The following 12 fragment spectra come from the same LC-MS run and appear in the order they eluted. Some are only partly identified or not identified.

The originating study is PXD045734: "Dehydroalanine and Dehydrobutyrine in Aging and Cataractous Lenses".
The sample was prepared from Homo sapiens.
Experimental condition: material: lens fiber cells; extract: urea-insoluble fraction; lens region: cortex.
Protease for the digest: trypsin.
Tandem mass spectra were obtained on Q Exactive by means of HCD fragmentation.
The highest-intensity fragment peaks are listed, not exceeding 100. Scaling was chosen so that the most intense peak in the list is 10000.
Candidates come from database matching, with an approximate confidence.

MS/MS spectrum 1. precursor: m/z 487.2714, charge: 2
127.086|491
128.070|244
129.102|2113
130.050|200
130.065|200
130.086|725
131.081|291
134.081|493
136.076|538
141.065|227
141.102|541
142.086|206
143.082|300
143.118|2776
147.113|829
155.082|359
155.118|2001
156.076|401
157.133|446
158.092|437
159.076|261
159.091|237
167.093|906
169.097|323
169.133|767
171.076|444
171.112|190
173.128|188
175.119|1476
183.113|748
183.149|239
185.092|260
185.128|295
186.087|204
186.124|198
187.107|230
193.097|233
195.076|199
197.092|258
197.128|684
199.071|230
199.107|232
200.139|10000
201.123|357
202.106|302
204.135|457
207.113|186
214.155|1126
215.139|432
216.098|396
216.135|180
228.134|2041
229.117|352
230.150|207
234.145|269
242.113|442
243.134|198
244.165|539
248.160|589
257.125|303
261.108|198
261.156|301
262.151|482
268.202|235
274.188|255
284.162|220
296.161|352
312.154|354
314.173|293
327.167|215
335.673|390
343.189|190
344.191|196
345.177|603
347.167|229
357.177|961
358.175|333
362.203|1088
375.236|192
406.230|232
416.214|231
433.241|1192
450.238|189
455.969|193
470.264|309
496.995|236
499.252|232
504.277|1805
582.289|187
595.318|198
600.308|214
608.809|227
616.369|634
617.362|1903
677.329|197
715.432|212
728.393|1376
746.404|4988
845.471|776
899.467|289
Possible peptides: {"[Carbamidomethyl]-AVELAANTK": 0.85, "other": 0.15}
Cleavages seen: 8 of 8
Organism: Homo sapiens
Observed mass: 972.528 Da
Order taken from the database: none
Peak assignments:
- 129.10: y(1)-H2O
- 130.09: y(1)-NH3
- 143.08: AA internal
- 147.11: y(1)
- 157.13: LA-CO internal
- 158.09: AN-CO internal
- 185.13: LA internal
- 186.09: AN internal
- 200.14: a(2)
- 201.12: VE-CO internal
- 215.14: EL-CO internal
- 216.10: NT internal
- 228.13: b(2)
- 229.12: VE internal
- 230.15: y(2)-H2O
- 243.13: EL internal
- 248.16: y(2)
- 257.13: AAN internal
- 296.16: ELA-H2O internal
- 314.17: ELA internal
- 344.19: y(3)-H2O
- 345.18: y(3)-NH3
- 357.18: b(3)
- 358.18: AANT internal
- 362.20: y(3)
- 416.21: y(4)-NH3
- 433.24: y(4)
- 470.26: b(4)
- 504.28: y(5)
- 617.36: y(6)
- 728.39: y(7)-H2O
- 746.40: y(7)
- 845.47: y(8)

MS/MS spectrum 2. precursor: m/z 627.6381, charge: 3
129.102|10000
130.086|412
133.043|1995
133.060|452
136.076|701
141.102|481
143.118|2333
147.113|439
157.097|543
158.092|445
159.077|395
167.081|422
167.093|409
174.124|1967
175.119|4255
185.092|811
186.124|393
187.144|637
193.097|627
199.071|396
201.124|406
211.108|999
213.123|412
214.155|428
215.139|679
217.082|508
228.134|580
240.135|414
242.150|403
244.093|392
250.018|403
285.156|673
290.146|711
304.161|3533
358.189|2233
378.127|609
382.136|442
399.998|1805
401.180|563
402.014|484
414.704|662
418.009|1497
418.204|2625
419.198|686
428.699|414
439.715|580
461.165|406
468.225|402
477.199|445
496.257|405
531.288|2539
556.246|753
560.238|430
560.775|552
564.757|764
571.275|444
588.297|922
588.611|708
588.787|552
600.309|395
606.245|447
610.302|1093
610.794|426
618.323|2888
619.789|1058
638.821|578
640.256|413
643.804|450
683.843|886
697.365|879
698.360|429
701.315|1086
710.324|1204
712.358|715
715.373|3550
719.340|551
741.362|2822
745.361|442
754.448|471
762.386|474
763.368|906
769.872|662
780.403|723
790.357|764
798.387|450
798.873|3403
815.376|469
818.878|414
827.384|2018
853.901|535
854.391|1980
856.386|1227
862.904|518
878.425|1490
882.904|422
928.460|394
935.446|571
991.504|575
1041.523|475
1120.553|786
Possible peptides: {"VQDDFVEIHGK[Carboxymethyl]HNER": 0.75, "other": 0.25}
Observed mass: 1879.892 Da
Peak assignments:
- 158.09: y(1)-NH3
- 175.12: y(1)
- 211.11: b(2)-NH3
- 228.13: b(2)
- 304.16: y(2)
- 378.13: DDF internal
- 401.18: y(3)-NH3
- 418.20: y(3)
- 468.23: y(7)^2+
- 477.20: DDFV internal
- 638.82: y(10)^2+
- 712.36: y(11)^2+
- 741.36: y(5)
- 769.87: y(12)^2+
- 798.39: y(6)
- 818.88: y(13)-NH3^2+
- 827.38: y(13)^2+
- 853.90: b(14)^2+
- 882.90: y(14)-NH3^2+
- 935.45: y(7)

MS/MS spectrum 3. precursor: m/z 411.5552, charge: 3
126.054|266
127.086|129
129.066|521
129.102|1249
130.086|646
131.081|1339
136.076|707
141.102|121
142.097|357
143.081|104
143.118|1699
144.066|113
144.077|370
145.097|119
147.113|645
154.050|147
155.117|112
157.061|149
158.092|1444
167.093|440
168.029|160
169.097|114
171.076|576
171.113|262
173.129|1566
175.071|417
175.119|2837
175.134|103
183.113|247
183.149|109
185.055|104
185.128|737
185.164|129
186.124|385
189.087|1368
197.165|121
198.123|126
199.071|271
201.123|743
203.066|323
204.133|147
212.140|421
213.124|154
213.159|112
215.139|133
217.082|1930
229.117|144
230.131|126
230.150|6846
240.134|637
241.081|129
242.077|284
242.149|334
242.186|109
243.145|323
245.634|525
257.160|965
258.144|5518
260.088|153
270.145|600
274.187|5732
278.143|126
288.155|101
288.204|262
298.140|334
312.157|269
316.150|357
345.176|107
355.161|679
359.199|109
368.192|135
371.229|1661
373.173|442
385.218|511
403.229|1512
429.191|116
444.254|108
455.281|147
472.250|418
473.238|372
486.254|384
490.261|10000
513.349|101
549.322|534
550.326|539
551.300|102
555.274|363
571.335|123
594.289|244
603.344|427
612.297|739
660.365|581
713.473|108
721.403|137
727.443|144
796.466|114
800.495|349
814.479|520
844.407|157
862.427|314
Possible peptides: {"[Carbamidomethyl]-TVLDSGISEVR": 0.70, "other": 0.30}
Observed mass: 1231.644 Da
Peak assignments:
- 131.08: a(1)
- 143.12: GI-CO internal
- 158.09: y(1)-NH3
- 171.11: GI internal
- 173.13: IS-CO internal
- 175.07: DS-CO internal
- 175.12: y(1)
- 183.11: IS-H2O internal
- 185.06: DS-H2O internal
- 185.16: VL-CO internal
- 189.09: SE-CO internal
- 199.07: SE-H2O internal
- 201.12: IS internal
- 203.07: DS internal
- 213.16: VL internal
- 217.08: SE internal
- 229.12: LD internal
- 230.15: a(2)
- 240.13: b(2)-H2O
- 242.08: DSG-H2O internal
- 245.63: y(4)^2+
- 257.16: y(2)-NH3
- 258.14: b(2)
- 260.09: DSG internal
- 274.19: y(2)
- 298.14: LDS-H2O internal
- 316.15: LDS internal
- 345.18: SGIS internal
- 371.23: b(3)
- 373.17: LDSG internal
- 385.22: y(3)-H2O
- 403.23: y(3)
- 472.25: y(4)-H2O
- 473.24: y(4)-NH3
- 486.25: b(4)
- 490.26: y(4)
- 555.27: b(5)-H2O
- 603.34: y(5)
- 612.30: b(6)-H2O
- 660.37: y(6)
- 844.41: y(8)-H2O
- 862.43: y(8)

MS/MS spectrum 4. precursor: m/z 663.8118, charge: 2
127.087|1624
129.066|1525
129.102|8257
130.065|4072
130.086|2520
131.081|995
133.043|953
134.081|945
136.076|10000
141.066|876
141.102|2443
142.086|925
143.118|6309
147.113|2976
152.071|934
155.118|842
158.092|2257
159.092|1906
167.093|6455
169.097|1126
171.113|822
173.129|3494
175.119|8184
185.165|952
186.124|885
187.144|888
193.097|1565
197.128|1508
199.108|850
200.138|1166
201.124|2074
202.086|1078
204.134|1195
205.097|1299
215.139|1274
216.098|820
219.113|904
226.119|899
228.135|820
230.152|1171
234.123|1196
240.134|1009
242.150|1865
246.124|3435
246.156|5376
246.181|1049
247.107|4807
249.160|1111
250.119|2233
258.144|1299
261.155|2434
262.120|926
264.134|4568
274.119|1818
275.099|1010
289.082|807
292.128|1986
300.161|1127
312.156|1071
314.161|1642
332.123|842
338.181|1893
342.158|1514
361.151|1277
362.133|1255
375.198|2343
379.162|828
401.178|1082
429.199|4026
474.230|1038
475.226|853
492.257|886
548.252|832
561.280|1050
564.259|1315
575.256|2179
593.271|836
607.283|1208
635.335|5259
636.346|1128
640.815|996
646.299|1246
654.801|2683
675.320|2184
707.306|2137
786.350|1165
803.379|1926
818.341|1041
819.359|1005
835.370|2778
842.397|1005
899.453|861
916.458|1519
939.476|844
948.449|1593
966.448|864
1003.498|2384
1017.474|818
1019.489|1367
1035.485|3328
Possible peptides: {"QYSLQNW[Dioxidation]EAR": 0.85, "other": 0.15}
Cleavages seen: 8 of 9
Organism: Homo sapiens
Observed mass: 1325.609 Da
Order taken from the database: Q1-Y2
Peak assignments:
- 136.08: imm Y
- 158.09: y(1)-NH3
- 159.09: imm W
- 175.12: y(1)
- 246.16: y(2)
- 264.13: a(2)
- 274.12: b(2)-H2O
- 275.10: b(2)-NH3
- 292.13: b(2)
- 361.15: b(3)-H2O
- 362.13: b(3)-NH3
- 375.20: y(3)
- 379.16: b(3)
- 474.23: b(4)-H2O
- 575.26: y(4)-H2O
- 593.27: y(4)
- 654.80: precursor-H2O^2+
- 707.31: y(5)
- 818.34: y(6)-NH3
- 835.37: y(6)
- 948.45: y(7)
- 1017.47: y(8)-H2O
- 1035.49: y(8)

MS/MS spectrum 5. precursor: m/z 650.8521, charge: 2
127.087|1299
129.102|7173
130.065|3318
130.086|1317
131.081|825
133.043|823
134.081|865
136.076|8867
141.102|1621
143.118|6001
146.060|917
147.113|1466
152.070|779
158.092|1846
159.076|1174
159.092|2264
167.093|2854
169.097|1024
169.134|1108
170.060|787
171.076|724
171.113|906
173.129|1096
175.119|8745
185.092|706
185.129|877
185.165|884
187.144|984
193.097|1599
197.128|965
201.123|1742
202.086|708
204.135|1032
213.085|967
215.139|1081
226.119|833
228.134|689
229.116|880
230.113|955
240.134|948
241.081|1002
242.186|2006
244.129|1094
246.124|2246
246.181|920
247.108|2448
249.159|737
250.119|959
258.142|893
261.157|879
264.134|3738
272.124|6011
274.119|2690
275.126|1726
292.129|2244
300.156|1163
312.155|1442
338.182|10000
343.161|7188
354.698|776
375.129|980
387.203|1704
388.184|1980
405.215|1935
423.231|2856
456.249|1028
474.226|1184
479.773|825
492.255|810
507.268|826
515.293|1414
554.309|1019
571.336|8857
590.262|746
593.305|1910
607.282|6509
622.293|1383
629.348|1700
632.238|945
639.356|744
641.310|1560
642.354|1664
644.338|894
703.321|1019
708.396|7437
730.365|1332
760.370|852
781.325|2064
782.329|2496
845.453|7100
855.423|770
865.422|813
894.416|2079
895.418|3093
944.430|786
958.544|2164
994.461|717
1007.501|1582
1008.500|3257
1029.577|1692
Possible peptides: {"[Carbamyl]-DIAIHHPWIR": 0.80, "other": 0.20}
Observed mass: 1299.690 Da
Peak assignments:
- 158.09: y(1)-NH3
- 159.09: imm W
- 175.12: y(1)
- 244.13: a(2)
- 272.12: b(2)
- 343.16: b(3)
- 354.70: y(5)^2+
- 423.23: y(6)^2+
- 456.25: b(4)
- 479.77: y(7)^2+
- 515.29: y(8)^2+
- 554.31: y(4)-NH3
- 571.34: y(4)
- 593.31: b(5)
- 708.40: y(5)
- 730.37: b(6)
- 845.45: y(6)
- 958.54: y(7)
- 1029.58: y(8)

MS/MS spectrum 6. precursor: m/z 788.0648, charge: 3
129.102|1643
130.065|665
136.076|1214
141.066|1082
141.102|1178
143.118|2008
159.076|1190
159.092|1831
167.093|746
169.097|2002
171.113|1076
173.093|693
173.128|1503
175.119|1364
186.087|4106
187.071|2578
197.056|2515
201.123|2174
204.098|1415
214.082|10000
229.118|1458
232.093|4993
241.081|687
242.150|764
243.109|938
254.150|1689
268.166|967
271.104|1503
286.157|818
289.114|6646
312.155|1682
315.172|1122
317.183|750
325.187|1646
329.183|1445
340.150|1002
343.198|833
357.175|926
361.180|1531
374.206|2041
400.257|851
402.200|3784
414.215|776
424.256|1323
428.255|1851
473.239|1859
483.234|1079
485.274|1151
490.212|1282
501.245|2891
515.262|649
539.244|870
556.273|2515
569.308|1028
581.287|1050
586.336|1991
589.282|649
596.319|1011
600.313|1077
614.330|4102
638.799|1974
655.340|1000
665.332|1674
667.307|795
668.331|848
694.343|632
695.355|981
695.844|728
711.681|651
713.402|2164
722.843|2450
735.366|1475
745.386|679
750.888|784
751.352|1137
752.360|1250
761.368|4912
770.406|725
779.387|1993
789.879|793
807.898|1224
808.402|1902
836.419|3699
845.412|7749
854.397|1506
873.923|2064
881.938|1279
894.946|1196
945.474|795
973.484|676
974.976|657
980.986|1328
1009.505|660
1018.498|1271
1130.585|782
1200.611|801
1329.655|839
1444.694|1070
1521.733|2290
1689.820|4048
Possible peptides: unknown
Observed mass: 2361.173 Da

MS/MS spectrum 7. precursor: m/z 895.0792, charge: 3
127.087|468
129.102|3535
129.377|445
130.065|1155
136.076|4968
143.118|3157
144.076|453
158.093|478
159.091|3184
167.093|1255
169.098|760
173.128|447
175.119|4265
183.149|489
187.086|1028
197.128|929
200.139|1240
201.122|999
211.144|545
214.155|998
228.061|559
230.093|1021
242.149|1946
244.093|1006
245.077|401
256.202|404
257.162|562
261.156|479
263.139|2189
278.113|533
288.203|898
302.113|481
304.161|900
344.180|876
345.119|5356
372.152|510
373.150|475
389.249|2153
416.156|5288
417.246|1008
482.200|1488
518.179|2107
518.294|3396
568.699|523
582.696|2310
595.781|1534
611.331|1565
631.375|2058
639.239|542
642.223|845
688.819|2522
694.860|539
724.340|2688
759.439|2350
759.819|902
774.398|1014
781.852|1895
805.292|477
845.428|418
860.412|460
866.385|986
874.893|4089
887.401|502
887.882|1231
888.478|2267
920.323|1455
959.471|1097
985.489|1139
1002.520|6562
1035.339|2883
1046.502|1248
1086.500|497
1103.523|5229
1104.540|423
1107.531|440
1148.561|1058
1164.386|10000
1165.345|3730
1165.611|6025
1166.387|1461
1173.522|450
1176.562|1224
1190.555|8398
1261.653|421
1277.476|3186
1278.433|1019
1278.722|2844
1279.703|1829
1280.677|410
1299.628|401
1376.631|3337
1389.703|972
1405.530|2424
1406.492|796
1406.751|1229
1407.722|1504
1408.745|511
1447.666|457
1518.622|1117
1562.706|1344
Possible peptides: {"SAH[Carbamidomethyl]EC[Carbamidomethyl]YDDEIQLYNEQIETLR": 0.50, "SAHE[Carbamidomethyl]C[Carbamidomethyl]YDDEIQLYNEQIETLR": 0.15, "other": 0.35}
Observed mass: 2682.216 Da
Peak assignments under the best match:
- 136.08: imm Y
- 158.09: y(1)-NH3
- 175.12: y(1)
- 288.20: y(2)
- 344.18: IET internal
- 372.15: NEQ internal
- 389.25: y(3)
- 482.20: b(4)
- 518.18: b(8)^2+
- 518.29: y(4)
- 582.70: b(9)^2+
- 631.38: y(5)
- 639.24: b(10)^2+
- 642.22: b(5)
- 694.86: y(11)-H2O^2+
- 759.44: y(6)
- 759.82: b(12)^2+
- 805.29: b(6)
- 888.48: y(7)
- 920.32: b(7)
- 985.49: y(8)-NH3
- 1002.52: y(8)
- 1035.34: b(8)
- 1148.56: y(9)-NH3
- 1164.39: b(9)
- 1261.65: y(10)-NH3
- 1277.48: b(10)
- 1389.70: y(11)-NH3
- 1405.53: b(11)
- 1406.75: y(11)
- 1518.62: b(12)

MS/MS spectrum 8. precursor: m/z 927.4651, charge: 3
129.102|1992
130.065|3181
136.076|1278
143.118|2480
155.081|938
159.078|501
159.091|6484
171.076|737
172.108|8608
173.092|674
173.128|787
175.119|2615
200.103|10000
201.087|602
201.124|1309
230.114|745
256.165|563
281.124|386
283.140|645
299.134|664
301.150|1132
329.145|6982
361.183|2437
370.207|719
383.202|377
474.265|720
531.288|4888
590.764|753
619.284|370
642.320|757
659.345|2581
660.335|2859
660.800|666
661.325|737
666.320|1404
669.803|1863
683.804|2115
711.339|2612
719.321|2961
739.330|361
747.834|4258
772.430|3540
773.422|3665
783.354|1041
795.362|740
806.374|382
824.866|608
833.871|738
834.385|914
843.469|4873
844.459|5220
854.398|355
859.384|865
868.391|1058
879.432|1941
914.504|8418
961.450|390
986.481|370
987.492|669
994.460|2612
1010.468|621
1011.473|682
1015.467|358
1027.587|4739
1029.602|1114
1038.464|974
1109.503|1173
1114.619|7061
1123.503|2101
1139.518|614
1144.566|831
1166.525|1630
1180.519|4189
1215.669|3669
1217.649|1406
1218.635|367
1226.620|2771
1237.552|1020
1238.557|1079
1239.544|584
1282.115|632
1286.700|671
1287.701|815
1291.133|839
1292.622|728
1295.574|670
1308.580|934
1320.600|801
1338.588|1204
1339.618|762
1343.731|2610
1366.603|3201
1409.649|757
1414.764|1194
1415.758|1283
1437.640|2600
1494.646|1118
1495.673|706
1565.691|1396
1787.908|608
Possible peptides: {"[Carbamidomethyl]-AAEPERPADEGWAGATSLAALQGLGER": 0.65, "other": 0.35}
Observed mass: 2779.373 Da
Peak assignments:
- 155.08: AT-H2O internal
- 159.09: imm W
- 172.11: a(2)
- 173.09: AT internal
- 173.13: SL-CO internal
- 175.12: y(1)
- 200.10: b(2)
- 201.09: AE internal
- 201.12: SL internal
- 230.11: GAT internal
- 256.17: LAA internal
- 301.15: a(3)
- 329.15: b(3)
- 361.18: y(3)
- 370.21: ALQG internal
- 383.20: PER internal
- 474.27: y(4)
- 531.29: y(5)
- 590.76: b(11)^2+
- 642.32: y(6)-NH3
- 659.35: y(6)
- 666.32: PERPAD internal
- 683.80: b(12)^2+
- 711.34: b(6)
- 719.32: b(13)^2+
- 747.83: b(14)^2+
- 772.43: y(7)
- 783.35: b(15)^2+
- 824.87: b(16)-H2O^2+
- 833.87: b(16)^2+
- 843.47: y(8)
- 868.39: b(17)-H2O^2+
- 879.43: b(8)
- 914.50: y(9)
- 994.46: b(9)
- 1027.59: y(10)
- 1114.62: y(11)
- 1123.50: b(10)
- 1180.52: b(11)
- 1215.67: y(12)
- 1226.62: y(24)^2+
- 1286.70: y(13)
- 1287.70: y(13) isotope
- 1291.13: y(25)^2+
- 1343.73: y(14)
- 1366.60: b(12)
- 1409.65: a(13)
- 1414.76: y(15)
- 1415.76: y(15) isotope
- 1437.64: b(13)
- 1494.65: b(14)
- 1565.69: b(15)

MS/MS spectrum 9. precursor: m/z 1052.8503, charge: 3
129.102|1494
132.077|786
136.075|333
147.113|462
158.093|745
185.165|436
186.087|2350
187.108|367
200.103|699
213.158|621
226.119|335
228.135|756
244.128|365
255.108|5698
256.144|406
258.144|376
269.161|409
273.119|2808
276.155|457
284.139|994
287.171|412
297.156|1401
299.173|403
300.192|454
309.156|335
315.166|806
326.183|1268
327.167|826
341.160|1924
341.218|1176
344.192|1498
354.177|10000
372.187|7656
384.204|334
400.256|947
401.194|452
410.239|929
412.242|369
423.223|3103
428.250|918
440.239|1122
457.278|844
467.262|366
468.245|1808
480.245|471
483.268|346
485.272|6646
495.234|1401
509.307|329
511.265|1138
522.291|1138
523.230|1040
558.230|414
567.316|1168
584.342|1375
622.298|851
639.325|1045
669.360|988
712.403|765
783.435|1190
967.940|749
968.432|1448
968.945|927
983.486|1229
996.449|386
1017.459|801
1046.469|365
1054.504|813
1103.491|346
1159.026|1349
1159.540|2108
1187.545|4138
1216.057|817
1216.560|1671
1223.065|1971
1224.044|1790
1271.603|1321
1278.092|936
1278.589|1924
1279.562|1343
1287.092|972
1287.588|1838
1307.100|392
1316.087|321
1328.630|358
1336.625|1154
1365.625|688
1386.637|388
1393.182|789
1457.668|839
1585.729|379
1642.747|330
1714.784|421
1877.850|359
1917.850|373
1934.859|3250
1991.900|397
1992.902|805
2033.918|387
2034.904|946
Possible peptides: no confident match
Observed mass: 3155.529 Da

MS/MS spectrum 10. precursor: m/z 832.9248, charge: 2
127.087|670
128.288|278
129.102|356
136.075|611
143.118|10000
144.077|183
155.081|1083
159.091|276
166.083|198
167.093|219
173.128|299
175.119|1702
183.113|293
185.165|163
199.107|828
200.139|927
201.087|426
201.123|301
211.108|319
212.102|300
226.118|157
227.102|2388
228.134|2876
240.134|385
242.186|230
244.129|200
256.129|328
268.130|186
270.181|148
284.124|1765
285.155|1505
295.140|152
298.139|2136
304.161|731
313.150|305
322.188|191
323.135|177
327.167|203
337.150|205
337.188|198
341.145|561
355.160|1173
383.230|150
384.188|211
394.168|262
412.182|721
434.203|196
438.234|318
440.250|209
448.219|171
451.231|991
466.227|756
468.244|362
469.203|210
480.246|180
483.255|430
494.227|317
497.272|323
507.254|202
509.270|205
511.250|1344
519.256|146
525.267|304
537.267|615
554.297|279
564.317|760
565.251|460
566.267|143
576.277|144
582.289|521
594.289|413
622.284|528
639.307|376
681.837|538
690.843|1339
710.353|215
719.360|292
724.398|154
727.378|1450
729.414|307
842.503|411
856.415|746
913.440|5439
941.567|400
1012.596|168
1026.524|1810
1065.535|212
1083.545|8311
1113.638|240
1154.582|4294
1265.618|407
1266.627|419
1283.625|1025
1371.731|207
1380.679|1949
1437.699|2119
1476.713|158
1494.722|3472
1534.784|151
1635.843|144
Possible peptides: {"[Carbamidomethyl]-LGGPEAGLGEYLFER": 0.80, "other": 0.20}
Observed mass: 1663.835 Da
Peak assignments:
- 127.09: GP-CO internal
- 136.08: imm Y
- 143.12: a(1)
- 155.08: GP internal
- 175.12: y(1)
- 199.11: PE-CO internal
- 200.14: a(2)
- 201.09: EA internal
- 212.10: GGP internal
- 227.10: PE internal
- 228.13: b(2)
- 284.12: GPE internal
- 285.16: b(3)
- 298.14: PEA internal
- 304.16: y(2)
- 341.15: GGPE internal
- 355.16: GPEA internal
- 434.20: y(3)-NH3
- 448.22: y(7)-H2O^2+
- 451.23: y(3)
- 468.24: PEAGL internal
- 483.26: a(5)
- 511.25: b(5)
- 525.27: PEAGLG internal
- 554.30: a(6)
- 564.32: y(4)
- 582.29: b(6)
- 639.31: b(7)
- 681.84: y(12)-H2O^2+
- 690.84: y(12)^2+
- 710.35: y(5)-NH3
- 719.36: y(13)^2+
- 727.38: y(5)
- 856.42: y(6)
- 913.44: y(7)
- 1026.52: y(8)
- 1065.54: y(9)-H2O
- 1083.55: y(9)
- 1154.58: y(10)
- 1265.62: y(11)-H2O
- 1266.63: y(11)-H2O isotope
- 1283.63: y(11)
- 1380.68: y(12)
- 1437.70: y(13)
- 1476.71: y(14)-H2O
- 1494.72: y(14)

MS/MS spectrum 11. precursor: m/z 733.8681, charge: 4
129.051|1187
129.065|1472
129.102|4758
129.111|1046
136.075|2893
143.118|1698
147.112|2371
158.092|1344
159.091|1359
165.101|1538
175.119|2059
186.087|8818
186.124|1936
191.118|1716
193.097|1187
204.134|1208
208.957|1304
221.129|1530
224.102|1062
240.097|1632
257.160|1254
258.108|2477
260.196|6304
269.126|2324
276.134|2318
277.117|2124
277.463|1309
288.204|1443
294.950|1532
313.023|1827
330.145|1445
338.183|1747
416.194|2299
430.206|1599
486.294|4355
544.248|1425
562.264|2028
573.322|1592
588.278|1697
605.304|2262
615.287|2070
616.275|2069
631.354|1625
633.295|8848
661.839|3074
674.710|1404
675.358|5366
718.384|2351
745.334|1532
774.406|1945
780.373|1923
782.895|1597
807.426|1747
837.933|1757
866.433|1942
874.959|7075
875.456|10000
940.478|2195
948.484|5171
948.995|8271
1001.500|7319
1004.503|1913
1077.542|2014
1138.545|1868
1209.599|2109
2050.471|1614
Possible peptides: {"[Carbamidomethyl]-AGTFQAFEQFGQQLLAHGHYASPEIK": 0.80, "other": 0.20}
Observed mass: 2931.443 Da
Peak assignments:
- 129.07: b(1)
- 129.10: y(1)-H2O
- 136.08: imm Y
- 147.11: y(1)
- 158.09: a(2)
- 186.09: b(2)
- 240.10: EQ-H2O internal
- 258.11: EQ internal
- 260.20: y(2)
- 269.13: b(3)-H2O
- 276.13: FQ internal
- 277.12: FE internal
- 416.19: b(4)-H2O
- 486.29: y(4)
- 544.25: b(5)-H2O
- 562.26: b(5)
- 573.32: y(5)
- 605.30: y(11)^2+
- 615.29: b(6)-H2O
- 616.28: b(6)-NH3
- 633.30: b(6)
- 661.84: y(12)^2+
- 675.36: y(18)^3+
- 718.38: y(13)^2+
- 780.37: b(7)
- 807.43: y(7)
- 837.93: y(15)-NH3^2+
- 866.43: y(16)-NH3^2+
- 874.96: y(16)^2+
- 875.46: y(16)^2+ isotope
- 948.48: y(17)^2+
- 1001.50: y(9)
- 1138.55: y(10)
- 1209.60: y(11)

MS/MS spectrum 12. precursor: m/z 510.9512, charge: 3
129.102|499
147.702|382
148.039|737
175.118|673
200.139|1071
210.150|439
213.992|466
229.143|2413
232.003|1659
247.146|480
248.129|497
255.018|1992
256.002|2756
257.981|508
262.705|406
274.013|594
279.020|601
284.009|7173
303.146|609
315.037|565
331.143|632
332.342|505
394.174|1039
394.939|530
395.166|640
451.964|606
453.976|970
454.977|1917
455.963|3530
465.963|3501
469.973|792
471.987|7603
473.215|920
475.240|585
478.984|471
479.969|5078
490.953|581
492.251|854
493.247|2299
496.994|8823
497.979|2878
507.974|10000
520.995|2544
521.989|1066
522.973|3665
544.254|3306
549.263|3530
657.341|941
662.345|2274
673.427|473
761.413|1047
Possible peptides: {"[Carbamidomethyl]-C[Carbamidomethyl]LAAALIVLTESGR": 0.35, "other": 0.65}
Observed mass: 1529.832 Da
Peak assignments:
- 175.12: y(1)
- 303.15: a(2)
- 331.14: b(2)
- 473.22: b(4)
- 544.25: b(5)
- 549.26: y(5)
- 657.34: b(6)
- 662.35: y(6)
- 761.41: y(7)